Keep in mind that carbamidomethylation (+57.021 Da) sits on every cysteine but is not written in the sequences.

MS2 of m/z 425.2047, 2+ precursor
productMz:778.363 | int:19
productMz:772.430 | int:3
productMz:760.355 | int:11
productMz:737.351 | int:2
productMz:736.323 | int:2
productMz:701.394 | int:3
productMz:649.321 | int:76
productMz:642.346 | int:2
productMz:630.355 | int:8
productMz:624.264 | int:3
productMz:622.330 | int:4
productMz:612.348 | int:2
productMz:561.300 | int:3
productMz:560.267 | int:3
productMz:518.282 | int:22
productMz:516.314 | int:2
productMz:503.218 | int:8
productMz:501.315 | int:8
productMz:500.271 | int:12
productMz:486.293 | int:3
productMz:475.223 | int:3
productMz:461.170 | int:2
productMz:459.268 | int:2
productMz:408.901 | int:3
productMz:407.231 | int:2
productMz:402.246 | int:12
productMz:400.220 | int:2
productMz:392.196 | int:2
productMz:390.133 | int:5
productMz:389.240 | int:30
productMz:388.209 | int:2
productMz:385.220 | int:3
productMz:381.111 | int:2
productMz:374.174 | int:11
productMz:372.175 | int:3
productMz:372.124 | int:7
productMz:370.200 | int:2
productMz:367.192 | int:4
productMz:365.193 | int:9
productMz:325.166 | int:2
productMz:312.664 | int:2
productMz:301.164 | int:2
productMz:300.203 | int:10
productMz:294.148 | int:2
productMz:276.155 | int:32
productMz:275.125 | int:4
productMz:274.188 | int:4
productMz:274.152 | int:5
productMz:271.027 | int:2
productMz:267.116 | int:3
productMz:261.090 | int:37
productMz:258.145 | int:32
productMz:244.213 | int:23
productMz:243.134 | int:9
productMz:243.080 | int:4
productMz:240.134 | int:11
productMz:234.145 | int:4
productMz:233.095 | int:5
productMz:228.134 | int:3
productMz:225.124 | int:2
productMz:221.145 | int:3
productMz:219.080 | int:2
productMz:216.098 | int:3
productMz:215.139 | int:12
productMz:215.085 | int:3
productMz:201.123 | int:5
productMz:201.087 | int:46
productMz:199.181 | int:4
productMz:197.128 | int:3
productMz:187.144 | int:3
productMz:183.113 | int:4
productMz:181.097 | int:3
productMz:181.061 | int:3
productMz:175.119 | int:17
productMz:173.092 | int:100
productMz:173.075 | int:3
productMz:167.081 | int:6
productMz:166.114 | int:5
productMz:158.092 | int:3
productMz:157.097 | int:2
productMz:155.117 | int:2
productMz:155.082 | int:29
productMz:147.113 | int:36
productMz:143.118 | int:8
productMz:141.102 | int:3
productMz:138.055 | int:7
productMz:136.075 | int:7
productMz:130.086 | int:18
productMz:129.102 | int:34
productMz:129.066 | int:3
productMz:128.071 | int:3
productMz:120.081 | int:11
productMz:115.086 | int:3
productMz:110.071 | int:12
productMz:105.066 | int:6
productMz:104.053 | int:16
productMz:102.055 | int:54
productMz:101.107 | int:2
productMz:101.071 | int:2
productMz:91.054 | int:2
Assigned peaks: immonium K = 101.107, immonium E = 102.055, immonium M = 104.053, y(1)-H2O = 129.102, y(1)-NH3 = 130.086, y(1) = 147.113, a(2) = 173.092, b(2) = 201.087, EM-CO internal = 233.095, EM-H2O internal = 243.080, y(2)-H2O = 258.145, EM internal = 261.090, y(2) = 276.155, y(5)^2 = 325.166, EME-H2O internal = 372.124, EIE internal = 372.175, MEI internal = 374.174, y(3) = 389.240, EME internal = 390.133, b(4) = 461.170, y(4)-H2O = 500.271, EMEI internal = 503.218, y(4) = 518.282, y(5) = 649.321, y(6)-H2O = 760.355, y(6) = 778.363
Peptide call: AEMEIEK
Assignment confidence: 0.99
Alternatives: none found
Modified residues: none; Theoretical neutral mass: 848.3950 Da; Backbone bonds with an ion: 6 of 6; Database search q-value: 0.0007; From protein: Nitrogen fixation protein NifU (EHI_049620, A0A8U0WQ51); Residues: 221-227; Taxon: Entamoeba histolytica; Order not shown by the fragments: none
Probably co-isolated: LEKEAAEVQVR (3+, m/z 424.57): y(1) = 175.119, b(2) = 243.134, y(2) = 274.188, y(3) = 402.246, y(4) = 501.315, y(5) = 630.355, b(6) = 642.346, y(6) = 701.394, y(7) = 772.430

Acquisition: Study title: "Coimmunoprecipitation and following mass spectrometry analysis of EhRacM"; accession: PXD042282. The sample was sourced from Entamoeba histolytica HM-1:IMSS. Sample conditions: strain: HM-1:IMSS; material: trophozoites; genotype: empty vector (pEhEx-HA mock); treatment: DSP crosslinking; medium: BIS medium; extract: anti-HA co-immunoprecipitation eluate. enzyme=trypsin. Data were collected on Orbitrap Fusion Lumos.